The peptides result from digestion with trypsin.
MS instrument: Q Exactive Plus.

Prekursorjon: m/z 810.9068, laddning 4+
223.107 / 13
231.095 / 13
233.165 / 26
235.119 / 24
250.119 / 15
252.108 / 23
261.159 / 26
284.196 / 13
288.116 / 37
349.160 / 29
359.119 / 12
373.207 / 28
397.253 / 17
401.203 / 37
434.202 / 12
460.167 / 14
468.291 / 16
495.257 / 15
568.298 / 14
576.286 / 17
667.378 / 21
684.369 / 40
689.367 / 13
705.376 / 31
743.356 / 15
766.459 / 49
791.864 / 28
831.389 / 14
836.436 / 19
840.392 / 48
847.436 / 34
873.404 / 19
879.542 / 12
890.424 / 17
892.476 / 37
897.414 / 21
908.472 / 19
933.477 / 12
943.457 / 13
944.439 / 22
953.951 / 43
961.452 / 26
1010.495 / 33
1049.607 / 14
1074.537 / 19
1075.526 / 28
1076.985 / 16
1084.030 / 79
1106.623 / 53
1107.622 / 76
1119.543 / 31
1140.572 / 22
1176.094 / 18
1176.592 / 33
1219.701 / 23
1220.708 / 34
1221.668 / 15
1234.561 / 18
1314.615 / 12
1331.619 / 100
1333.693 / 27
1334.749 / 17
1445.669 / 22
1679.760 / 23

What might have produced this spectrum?
ALVDENTFAIFIINPHNPN(deam)GNTYSEAHLK [95%]

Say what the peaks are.
233.165,int. IF-CO
235.119,int. PH
252.108,int. HN
261.159,int. IF
284.196,b3
288.116,int. SEA
349.160,int. NPH
359.119,int. DEN
397.253,y3
434.202,int. NTFA
460.167,int. DENT
468.291,y4
684.369,y6
743.356,b7
791.864,y14++
831.389,y15-H2O++
840.392,y15++
847.436,y7
873.404,b8-NH3
890.424,b8
897.414,y16++
943.457,b9-H2O
944.439,b9-NH3
953.951,y17++
961.452,b9
1010.495,y18++
1074.537,b10
1075.526,y19-NH3++
1084.030,y19++
1119.543,y10
1140.572,y20++
1176.094,y21++
1176.592,y21++ isotope
1234.561,y11
1331.619,y12
1445.669,y13
1679.760,y15

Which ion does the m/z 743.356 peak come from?
m/z 743.356, ion b7, the first 7 residues (ALVDENT), charge 1+.